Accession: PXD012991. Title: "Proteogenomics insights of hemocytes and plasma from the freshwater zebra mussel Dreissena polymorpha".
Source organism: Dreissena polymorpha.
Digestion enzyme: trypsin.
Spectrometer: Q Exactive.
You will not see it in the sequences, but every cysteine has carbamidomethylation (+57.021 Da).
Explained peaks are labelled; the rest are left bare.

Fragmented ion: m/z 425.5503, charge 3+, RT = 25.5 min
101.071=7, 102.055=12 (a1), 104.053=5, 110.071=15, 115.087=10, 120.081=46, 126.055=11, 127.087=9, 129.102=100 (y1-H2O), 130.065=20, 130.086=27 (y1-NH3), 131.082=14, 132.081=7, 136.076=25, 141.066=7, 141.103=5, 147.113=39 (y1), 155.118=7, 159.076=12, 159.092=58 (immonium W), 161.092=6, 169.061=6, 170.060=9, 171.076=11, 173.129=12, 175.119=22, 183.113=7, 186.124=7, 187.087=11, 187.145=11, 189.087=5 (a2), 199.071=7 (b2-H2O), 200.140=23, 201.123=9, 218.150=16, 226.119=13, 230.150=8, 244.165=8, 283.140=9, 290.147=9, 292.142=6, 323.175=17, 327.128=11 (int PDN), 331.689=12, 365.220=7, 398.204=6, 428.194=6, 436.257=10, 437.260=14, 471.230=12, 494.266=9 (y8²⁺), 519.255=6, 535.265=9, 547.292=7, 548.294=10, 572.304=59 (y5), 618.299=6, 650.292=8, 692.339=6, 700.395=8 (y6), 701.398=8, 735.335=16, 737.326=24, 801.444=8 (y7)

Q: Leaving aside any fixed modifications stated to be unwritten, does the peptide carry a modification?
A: No modifications to list.

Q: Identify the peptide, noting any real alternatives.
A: ESAWTKPDNVK (high)

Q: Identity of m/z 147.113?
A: The peak at m/z 147.113 is y1: the last residue (K), charge 1+.

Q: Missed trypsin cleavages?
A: None were missed.

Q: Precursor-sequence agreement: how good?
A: The calculated m/z is 425.5507, so the error is -0.9 ppm.